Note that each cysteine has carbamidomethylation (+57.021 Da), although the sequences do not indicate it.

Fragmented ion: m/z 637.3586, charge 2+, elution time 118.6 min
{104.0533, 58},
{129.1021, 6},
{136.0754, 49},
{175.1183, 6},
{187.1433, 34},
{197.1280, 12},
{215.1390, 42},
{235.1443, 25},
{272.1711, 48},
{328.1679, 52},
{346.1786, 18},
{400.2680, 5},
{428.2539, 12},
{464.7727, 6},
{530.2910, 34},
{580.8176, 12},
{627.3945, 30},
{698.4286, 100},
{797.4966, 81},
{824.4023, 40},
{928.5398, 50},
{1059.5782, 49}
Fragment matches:
y1 175.1183
y2 272.1711
y3 400.2680
y5 627.3945
y6 698.4286
y7 797.4966
y8 928.5398
y8 2+ 464.7727
y9 1059.5782
y9 2+ 530.2910
y10 2+ 580.8176
b2 215.1390
b3 346.1786
b2-H2O 197.1280
b3-H2O 328.1679
a2 187.1433
immonium M 104.0533
ID: LTMMVANLKPR
Reliability: 99%
Could also be: none close
Calculated monoisotopic mass: 1272.7046 Da; Mass error: -1.6 ppm; Explained intensity: 83%; Bonds covered: 9 of 10; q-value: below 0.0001; From protein: Methionine--tRNA ligase (metG, Q88NV7); Taxon: Pseudomonas putida; Observed mass: 1272.703 Da; Order taken from the database: N7-L8

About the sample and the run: In terms of species, the sample is from Pseudomonas putida KT2440. The sample: strain: PaW85 (KT2440 isogenic); material: whole cells; genotype: wild type; medium: M9 glucose + casamino acids; time: mid-log phase. Proteins were proteolysed with trypsin. Analysis was carried out on LTQ Orbitrap XL.